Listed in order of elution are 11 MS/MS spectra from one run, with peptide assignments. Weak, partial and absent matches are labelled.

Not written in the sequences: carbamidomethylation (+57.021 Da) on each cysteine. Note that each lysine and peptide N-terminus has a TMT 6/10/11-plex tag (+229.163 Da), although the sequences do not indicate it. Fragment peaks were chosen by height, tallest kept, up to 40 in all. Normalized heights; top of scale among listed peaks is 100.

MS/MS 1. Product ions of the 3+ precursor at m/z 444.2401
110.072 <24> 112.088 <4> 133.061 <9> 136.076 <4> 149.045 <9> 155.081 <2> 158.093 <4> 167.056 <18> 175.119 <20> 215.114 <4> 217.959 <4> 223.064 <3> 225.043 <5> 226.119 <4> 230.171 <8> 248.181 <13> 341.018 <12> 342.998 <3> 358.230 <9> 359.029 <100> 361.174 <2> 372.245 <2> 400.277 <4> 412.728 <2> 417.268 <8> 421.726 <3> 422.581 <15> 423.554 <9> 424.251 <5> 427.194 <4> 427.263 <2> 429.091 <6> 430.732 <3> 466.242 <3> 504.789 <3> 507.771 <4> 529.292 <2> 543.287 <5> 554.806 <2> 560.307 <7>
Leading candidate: GHTPTHPGALN
Conf.: 55%
Not ruled out: other (confidence 45%)
Labelled peaks: 133.06: y1, 424.25: b2, 430.73: b6^2, 507.77: b8^2, 543.29: b9^2, 421.73: b6-H2O^2, 110.07: imm. H, 230.17: intact tag

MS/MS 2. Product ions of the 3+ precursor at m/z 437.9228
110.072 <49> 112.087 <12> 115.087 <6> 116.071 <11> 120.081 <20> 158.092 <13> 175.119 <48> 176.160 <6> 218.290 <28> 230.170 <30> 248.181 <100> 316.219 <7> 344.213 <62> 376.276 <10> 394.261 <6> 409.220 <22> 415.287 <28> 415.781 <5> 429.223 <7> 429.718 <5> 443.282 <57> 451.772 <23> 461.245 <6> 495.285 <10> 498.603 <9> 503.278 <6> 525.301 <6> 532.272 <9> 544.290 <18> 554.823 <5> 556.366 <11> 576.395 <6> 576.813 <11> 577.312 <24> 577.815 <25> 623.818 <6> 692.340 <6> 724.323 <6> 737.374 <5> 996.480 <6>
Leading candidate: KAEDSFR with an M+1 precursor
Conf.: 98%
Labelled peaks: 175.12: y1, 409.22: y3, 724.32: y6, 394.26: b3^2, 451.77: b4^2, 495.29: b5^2, 158.09: y1-NH3, 112.09: imm. R-NH3, 120.08: imm. F, 230.17: intact tag

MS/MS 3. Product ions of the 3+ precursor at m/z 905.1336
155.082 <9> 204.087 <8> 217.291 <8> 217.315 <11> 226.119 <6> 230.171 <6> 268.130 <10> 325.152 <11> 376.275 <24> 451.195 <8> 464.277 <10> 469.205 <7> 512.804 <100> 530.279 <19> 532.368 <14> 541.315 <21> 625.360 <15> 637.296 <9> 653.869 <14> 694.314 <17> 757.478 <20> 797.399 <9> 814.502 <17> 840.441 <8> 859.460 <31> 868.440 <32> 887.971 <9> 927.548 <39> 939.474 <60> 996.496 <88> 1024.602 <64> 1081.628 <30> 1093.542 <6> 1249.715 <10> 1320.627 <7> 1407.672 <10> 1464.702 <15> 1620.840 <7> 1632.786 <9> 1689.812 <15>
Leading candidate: GEGGPP(ox)GAAGPP(ox)GGSGPAGPP(ox)GPQGVK
Conf.: 35%
Not ruled out: other (confidence 65%)
Labelled peaks: 376.28: y1, 532.37: y3, 757.48: y5, 814.50: y6, 927.55: y7, 464.28: y7^2, 1024.60: y8, 512.80: y8^2, 1081.63: y9, 541.32: y9^2, 1249.72: y11, 625.36: y11^2, 653.87: y12^2, 859.46: y17^2, 887.97: y18^2, 530.28: b4, 797.40: b7, 868.44: b8, 939.47: b9, 996.50: b10, 1093.54: b11, 1407.67: b15, 1464.70: b16, 1632.79: b18, 1689.81: b19, 840.44: a8, 155.08: internal-GP, 226.12: internal-PQ, 268.13: internal-GPP(ox), 325.15: internal-GGPP(ox), 469.21: internal-PP(ox)GGSG, 230.17: intact tag

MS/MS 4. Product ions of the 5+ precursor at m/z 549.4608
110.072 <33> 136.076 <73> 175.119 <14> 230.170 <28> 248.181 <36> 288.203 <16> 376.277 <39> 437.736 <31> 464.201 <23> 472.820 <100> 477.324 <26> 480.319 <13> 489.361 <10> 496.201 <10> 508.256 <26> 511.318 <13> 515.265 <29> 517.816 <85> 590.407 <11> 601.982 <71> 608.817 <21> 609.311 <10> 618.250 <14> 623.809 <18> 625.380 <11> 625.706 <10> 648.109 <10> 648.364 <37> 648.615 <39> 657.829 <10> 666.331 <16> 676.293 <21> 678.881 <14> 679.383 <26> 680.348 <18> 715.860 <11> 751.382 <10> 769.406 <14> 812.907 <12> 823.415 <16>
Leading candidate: HSDSLYTYPVATECHCGKC
Conf.: 50%
Not ruled out: other (confidence 50%)
Labelled peaks: 676.29: y9^2, 769.41: b5, 751.38: b5-H2O, 508.26: b7-H2O^2, 110.07: imm. H, 136.08: imm. Y, 230.17: intact tag

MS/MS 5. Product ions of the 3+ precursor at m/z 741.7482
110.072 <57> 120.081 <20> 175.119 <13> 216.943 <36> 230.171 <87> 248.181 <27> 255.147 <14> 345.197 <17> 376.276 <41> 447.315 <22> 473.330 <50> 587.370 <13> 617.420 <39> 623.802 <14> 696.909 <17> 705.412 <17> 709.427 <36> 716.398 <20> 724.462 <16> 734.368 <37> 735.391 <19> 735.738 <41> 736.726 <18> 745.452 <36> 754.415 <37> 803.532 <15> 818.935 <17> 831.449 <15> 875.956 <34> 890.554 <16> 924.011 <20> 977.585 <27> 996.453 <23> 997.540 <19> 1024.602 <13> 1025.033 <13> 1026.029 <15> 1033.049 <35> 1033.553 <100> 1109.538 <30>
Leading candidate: FGANDSTLKDENPK
Conf.: 99%
Labelled peaks: 376.28: y1, 473.33: y2, 587.37: y3, 831.45: y5, 924.01: y13^2, 734.37: b5, 696.91: b9^2, 754.42: b10^2, 818.94: b11^2, 875.96: b12^2, 735.74: p-H2O^3, 120.08: imm. F, 230.17: intact tag

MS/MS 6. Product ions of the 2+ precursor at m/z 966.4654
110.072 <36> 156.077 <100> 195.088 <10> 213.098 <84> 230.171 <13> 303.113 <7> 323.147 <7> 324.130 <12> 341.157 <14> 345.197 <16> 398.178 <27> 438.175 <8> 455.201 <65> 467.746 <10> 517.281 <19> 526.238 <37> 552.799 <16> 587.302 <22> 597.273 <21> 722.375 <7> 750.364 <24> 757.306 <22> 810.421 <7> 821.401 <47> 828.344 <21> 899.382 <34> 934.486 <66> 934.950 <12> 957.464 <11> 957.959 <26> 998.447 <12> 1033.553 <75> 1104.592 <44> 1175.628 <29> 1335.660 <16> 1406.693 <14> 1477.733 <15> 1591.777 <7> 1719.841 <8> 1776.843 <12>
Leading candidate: DGGQYALVAACAAGGQGH
Conf.: 99%
Labelled peaks: 156.08: y1, 213.10: y2, 341.16: y3, 398.18: y4, 455.20: y5, 526.24: y6, 597.27: y7, 757.31: y8, 828.34: y9, 899.38: y10, 998.45: y11, 345.20: b1, 587.30: b4, 750.36: b5, 821.40: b6, 934.49: b7, 1033.55: b8, 1104.59: b9, 1175.63: b10, 1335.66: b11, 1406.69: b12, 1477.73: b13, 1591.78: b15, 1719.84: b16, 1776.84: b17, 195.09: y2-H2O, 323.15: y3-H2O, 324.13: y3-NH3, 438.18: y5-NH3, 957.46: p-H2O^2, 957.96: p-NH3^2, 303.11: internal-AAC, 110.07: imm. H, 230.17: intact tag

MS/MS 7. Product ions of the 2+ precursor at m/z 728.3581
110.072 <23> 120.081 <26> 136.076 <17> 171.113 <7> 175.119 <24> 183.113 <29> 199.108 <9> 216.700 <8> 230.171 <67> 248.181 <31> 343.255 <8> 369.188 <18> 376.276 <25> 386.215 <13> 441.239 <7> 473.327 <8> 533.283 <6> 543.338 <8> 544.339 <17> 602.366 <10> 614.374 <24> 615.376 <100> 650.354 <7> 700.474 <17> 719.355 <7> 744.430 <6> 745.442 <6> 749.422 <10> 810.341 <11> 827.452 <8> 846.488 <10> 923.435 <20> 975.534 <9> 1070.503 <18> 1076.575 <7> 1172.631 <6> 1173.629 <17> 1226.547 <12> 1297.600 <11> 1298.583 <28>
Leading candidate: PCCYIFPGGR
Conf.: 80%
Not ruled out: other (confidence 20%)
Labelled peaks: 175.12: y1, 386.22: y4, 533.28: y5, 810.34: b4, 923.44: b5, 1070.50: b6, 369.19: y4-NH3, 719.36: p-H2O^2, 120.08: imm. F, 136.08: imm. Y, 230.17: intact tag

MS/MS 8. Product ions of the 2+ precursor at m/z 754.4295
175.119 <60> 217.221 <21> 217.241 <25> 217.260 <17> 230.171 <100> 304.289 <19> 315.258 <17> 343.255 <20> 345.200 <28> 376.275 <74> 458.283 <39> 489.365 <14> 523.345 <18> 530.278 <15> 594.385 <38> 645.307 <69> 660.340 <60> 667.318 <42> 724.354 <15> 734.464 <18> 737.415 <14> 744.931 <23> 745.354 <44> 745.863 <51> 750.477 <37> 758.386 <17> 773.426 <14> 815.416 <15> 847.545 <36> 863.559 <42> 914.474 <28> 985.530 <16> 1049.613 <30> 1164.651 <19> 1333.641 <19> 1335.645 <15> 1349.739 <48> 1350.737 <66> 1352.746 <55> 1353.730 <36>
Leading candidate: N(deam)GQDLGVAFK
Conf.: 95%
Labelled peaks: 376.28: y1, 523.35: y2, 594.39: y3, 750.48: y5, 863.56: y6, 345.20: b1, 530.28: b3, 645.31: b4, 758.39: b5, 815.42: b6, 914.47: b7, 985.53: b8, 230.17: intact tag

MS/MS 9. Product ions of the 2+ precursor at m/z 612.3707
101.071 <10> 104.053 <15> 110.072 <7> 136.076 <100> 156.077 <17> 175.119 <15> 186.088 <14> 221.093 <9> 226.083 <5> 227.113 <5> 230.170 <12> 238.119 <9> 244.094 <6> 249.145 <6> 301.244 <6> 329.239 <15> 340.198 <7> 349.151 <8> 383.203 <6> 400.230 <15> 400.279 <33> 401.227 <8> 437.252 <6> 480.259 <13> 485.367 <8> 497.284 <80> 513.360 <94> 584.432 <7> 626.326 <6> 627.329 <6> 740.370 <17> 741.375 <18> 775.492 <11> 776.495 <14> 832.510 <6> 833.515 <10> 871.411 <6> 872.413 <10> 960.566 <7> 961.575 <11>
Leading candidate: VVAGVASALAH
Conf.: 60%
Not ruled out: other (confidence 40%)
Labelled peaks: 156.08: y1, 227.11: y2, 340.20: y3, 329.24: b1, 480.26: y5-H2O, 301.24: a1, 110.07: imm. H, 230.17: intact tag

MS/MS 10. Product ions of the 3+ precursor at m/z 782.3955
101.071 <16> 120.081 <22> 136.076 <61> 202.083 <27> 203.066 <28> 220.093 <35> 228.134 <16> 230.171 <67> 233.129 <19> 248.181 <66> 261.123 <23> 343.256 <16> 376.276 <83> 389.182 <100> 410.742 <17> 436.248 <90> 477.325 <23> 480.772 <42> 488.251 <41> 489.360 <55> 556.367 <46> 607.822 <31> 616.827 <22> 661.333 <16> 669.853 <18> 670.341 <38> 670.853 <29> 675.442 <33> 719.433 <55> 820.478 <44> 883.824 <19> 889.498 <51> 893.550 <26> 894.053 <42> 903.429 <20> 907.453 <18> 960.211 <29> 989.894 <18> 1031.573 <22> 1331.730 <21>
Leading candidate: EDVSGADTMTGNNFWLK with an M+2 precursor
Conf.: 30%
Not ruled out: EDVSGADTMTGN(deam)NFWLK with an M+1 precursor (confidence 20%); EDVSGADTMTGNN(deam)FWLK with an M+1 precursor (confidence 15%); other (confidence 35%)
The 1 Da shift has two readings: isotope or deamidation.
Labelled peaks for the first candidate: 376.28: y1, 489.36: y2, 675.44: y3, 903.43: b7, 120.08: imm. F, 230.17: intact tag

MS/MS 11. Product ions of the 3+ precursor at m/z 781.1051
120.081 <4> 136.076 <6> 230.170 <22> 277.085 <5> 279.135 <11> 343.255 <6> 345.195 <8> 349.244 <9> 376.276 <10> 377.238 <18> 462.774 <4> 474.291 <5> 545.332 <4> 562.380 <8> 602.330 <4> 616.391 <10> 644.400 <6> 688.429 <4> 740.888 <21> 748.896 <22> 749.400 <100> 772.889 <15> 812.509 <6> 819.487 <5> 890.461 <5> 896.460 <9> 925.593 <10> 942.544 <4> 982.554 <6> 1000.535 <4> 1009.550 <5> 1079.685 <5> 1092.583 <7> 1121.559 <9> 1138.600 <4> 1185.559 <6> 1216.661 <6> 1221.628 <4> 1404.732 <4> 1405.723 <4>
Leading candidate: LMAVPNLSMLETIDSVK with a sodium ion in place of a proton (+21.982 Da) (unlocalised)
Conf.: 40%
Not ruled out: other (confidence 60%)
Labelled peaks: 376.28: y1, 562.38: y3, 343.26: b1, 474.29: b2, 545.33: b3, 644.40: b4, 230.17: intact tag

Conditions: The material is from Rattus norvegicus. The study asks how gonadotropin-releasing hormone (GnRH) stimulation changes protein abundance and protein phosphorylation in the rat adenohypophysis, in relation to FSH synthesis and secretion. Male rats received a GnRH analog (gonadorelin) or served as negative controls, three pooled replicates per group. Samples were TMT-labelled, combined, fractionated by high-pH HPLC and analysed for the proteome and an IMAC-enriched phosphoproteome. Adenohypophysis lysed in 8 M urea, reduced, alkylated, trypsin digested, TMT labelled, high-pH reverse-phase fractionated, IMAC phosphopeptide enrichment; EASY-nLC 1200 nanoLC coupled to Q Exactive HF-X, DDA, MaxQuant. Sample details: material: adenohypophysis; multiplexed conditions: negative control and GnRH (gonadorelin) treated. The digestion used trypsin. The spectra were recorded with HCD fragmentation.